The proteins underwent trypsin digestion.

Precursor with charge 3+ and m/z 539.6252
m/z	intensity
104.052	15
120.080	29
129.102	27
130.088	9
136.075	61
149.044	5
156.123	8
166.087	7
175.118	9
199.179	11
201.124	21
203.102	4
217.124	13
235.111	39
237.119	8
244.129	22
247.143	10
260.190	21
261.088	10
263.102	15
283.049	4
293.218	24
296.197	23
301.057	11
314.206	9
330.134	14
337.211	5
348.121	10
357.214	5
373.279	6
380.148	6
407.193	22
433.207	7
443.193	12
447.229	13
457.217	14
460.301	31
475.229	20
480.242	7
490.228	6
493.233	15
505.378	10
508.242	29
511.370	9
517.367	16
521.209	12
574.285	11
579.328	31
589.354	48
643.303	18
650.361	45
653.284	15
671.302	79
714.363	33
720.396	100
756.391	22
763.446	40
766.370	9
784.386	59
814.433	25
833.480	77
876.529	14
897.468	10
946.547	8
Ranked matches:
#1 KDTYYILMESLIK - almost certain
Precursor mass error: +0.4 ppm; Share of listed intensity explained: 53%; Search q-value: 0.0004; Observed mass: 1615.854 Da
Peak labels: y3 +LIK (373.28), y5 +ES (589.35), y6 +M (720.40), y7 +L (833.48), b2 +KD (244.13), b4 +TY (508.24), b5 +Y (671.30), b6 +I (784.39), b7 +L (897.47), y1-18 (129.10), y1-17 (130.09), b4-18 (490.23), b5-18 (653.28), b6-18 (766.37), a4 (480.24), a5 (643.30), a6 (756.39), internal SL (201.12), internal ME (261.09), internal SLI-18 (296.20), internal SLI (314.21), internal MES (348.12), internal DTY (380.15), imm(M) (104.05), imm(Y) (136.08)